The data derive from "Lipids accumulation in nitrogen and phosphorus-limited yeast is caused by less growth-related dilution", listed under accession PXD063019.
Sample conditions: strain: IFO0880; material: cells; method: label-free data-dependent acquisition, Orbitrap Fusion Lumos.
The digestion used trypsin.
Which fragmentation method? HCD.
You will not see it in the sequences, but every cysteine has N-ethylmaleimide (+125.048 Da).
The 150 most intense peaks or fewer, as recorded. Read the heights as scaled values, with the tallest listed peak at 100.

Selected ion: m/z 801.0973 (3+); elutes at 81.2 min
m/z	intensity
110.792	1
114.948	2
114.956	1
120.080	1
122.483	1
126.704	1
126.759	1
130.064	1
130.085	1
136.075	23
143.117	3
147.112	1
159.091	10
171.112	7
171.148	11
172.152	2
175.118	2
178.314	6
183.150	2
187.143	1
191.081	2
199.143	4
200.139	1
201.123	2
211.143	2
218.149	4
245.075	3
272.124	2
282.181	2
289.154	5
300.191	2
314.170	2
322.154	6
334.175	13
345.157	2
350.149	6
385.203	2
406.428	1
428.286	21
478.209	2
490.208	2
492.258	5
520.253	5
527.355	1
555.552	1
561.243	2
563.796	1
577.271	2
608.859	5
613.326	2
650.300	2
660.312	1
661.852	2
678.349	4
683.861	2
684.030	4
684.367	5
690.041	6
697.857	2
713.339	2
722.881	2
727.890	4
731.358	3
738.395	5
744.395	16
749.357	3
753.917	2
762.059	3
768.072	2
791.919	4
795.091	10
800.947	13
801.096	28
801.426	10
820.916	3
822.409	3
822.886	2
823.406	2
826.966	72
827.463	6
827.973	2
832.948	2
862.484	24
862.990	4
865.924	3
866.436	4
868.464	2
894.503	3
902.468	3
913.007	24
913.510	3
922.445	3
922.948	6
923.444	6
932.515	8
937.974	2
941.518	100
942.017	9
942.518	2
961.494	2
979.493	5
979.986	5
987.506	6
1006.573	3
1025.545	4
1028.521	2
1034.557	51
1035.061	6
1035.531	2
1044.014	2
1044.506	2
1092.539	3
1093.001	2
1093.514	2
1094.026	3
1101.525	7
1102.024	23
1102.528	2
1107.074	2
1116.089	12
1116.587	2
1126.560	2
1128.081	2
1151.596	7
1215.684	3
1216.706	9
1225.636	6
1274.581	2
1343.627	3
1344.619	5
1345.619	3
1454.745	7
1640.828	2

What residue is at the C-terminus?
Lysine (K)

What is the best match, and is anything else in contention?
VAYWGTAPTGRPHLGYFVPLAK
Assignment confidence: 99%

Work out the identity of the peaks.
120.080: imm. F | 130.085: y1-NH3 | 136.075: imm. Y | 143.117: a2 | 147.112: y1 | 159.091: imm. W | 171.112: b2 | 183.150: int PL-CO | 200.139: y2-H2O | 201.123: y2-NH3 | 211.143: int PL | 218.149: y2 | 282.181: int PLA | 322.154: int YW-CO | 334.175: b3 | 345.157: int WGT | 350.149: int YW | 428.286: y4 | 478.209: int AYWG | 492.258: a4 | 520.253: b4 | 527.355: y5 | 577.271: b5 | 660.312: b6-H2O | 690.041: y19+++ | 697.857: b13++ | 731.358: b7-H2O | 744.395: y20+++ | 749.357: b7 | 768.072: y21+++ | 795.091: prec-H2O+++ | 801.096: prec+++ | 801.426: prec+++ 13C | 826.966: y15++ | 827.463: y15++ 13C | 862.484: y16++ | 862.990: y16++ 13C | 894.503: y8 | 913.007: y17++ | 913.510: y17++ 13C | 932.515: y18-H2O++ | 937.974: b17++ | 941.518: y18++ | 942.017: y18++ 13C | 942.518: y18++ 13C2 | 987.506: b18++ | 1025.545: y19-H2O++ | 1034.557: y19++ | 1035.061: y19++ 13C | 1107.074: y20-H2O++ | 1116.089: y20++ | 1116.587: y20++ 13C | 1128.081: b21++ | 1151.596: y21++